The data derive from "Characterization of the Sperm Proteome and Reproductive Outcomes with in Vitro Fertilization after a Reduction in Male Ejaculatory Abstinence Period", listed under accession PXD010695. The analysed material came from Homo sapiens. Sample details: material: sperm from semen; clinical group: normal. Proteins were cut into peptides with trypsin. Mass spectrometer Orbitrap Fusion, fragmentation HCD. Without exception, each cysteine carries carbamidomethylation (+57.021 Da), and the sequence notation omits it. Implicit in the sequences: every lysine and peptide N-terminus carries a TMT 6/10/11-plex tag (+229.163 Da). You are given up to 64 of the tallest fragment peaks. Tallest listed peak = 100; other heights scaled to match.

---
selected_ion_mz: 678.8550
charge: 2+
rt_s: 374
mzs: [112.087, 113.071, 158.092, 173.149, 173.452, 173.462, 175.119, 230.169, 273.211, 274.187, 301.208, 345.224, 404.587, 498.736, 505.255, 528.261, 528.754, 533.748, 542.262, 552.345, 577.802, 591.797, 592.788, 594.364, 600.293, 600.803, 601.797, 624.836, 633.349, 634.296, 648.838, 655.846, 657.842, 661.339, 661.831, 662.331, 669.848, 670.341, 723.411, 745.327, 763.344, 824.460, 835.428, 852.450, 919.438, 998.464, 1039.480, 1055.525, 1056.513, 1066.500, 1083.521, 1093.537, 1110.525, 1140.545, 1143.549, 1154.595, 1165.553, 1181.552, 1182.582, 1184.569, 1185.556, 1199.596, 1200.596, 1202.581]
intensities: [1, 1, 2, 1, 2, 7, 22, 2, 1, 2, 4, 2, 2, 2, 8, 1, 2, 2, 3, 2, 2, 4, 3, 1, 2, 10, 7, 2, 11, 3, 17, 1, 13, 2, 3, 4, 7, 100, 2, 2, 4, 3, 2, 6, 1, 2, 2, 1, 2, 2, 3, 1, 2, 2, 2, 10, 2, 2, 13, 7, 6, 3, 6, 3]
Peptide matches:
1. AHREECAVR, probability 0.99
Elemental formula: C52[13C]4H94N19[15N]O17S
Calculated monoisotopic mass: 1355.6931 Da
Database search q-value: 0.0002
Peak assignments: 112.087 is imm R-NH3, 158.092 is y1-NH3+, 175.119 is y1+, 230.169 is intact tag, 273.211 is a1+, 274.187 is y2+, 301.208 is b1+, 345.224 is y3+, 505.255 is y4+, 528.754 is y8++, 533.748 is b7-NH3++, 542.262 is b7++, 591.797 is b8++, 594.364 is b3+, 634.296 is y5+, 669.848 is prec-H2O++, 670.341 is prec-NH3++, 723.411 is b4+, 745.327 is y6-H2O+, 763.344 is y6+, 824.460 is a5+, 835.428 is b5-NH3+, 852.450 is b5+, 919.438 is y7+, 1039.480 is y8-NH3+, 1055.525 is a7+, 1066.500 is b7-NH3+, 1083.521 is b7+, 1154.595 is a8+, 1165.553 is b8-NH3+, 1182.582 is b8+